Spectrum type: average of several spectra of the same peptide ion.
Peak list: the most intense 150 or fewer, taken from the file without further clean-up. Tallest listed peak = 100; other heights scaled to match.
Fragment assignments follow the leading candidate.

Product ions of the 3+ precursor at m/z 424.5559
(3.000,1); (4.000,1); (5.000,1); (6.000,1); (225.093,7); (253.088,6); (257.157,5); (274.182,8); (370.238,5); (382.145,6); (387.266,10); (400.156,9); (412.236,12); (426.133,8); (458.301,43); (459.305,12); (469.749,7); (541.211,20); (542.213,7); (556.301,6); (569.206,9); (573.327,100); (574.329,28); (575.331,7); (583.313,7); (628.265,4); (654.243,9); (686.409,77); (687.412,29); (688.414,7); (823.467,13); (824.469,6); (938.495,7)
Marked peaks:
internal N(deam)H-28 225.093
internal N(deam)H 253.088
y2-17 257.157
y2 274.182
y3-17 370.238
y3 387.266
internal FN(deam)H 400.156
y7^2 412.236
y4 458.301
y4 iso1 459.305
y8^2 469.749
y5-17 556.301
b4-17 569.206
y5 573.327
y5 iso1 574.329
y5 iso2 575.331
y6 686.409
y6 iso1 687.412
y6 iso2 688.414
y7 823.467
y7 iso1 824.469
y8 938.495
Sequence: WFN(deam)HIDALVR, probability 99%
Modifications: deamidation on N3 | Calculated monoisotopic mass: 1270.6459 Da | Explained intensity: 87% | Cleavages seen: 7 of 9

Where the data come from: Sample from Zea mays. The data were collected using CID fragmentation.